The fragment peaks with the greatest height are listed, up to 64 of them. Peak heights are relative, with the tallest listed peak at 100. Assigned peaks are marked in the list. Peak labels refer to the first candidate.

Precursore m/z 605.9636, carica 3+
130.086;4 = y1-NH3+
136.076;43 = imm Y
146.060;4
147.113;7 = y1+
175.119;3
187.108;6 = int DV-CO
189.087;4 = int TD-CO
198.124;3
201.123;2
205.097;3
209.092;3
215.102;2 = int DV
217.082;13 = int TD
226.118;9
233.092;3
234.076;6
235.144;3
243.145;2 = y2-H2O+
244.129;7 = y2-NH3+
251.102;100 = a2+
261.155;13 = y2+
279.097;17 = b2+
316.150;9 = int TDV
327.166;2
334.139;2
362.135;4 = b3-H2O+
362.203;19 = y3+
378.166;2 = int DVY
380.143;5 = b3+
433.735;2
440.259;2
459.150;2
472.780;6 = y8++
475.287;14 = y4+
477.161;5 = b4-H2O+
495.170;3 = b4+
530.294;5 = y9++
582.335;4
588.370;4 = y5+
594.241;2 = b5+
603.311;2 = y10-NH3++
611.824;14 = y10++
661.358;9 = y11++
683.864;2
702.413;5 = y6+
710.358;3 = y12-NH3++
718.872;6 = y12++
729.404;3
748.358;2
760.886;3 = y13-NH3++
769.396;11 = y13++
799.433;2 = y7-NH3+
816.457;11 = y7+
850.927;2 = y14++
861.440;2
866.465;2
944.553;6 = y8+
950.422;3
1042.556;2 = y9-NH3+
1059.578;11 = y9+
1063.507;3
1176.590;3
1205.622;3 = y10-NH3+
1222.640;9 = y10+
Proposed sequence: N[+0.9840]YTDVYDKNNLLTNK - 99%
PTMs: deamidation on N1
Precursor error: +0.2 ppm
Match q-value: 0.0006
Protein: Guanine deaminase (Gda, Q9R111)
Location: 260-274
Protein's organism: Mus musculus
Observed mass: 1814.869 Da
Stretches of unproven order: none

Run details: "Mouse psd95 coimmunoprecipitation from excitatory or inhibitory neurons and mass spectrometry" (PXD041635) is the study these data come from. Sample organism: Mus musculus. Protein digestion was performed with trypsin. The spectra come from LTQ, and fragmentation was by HCD.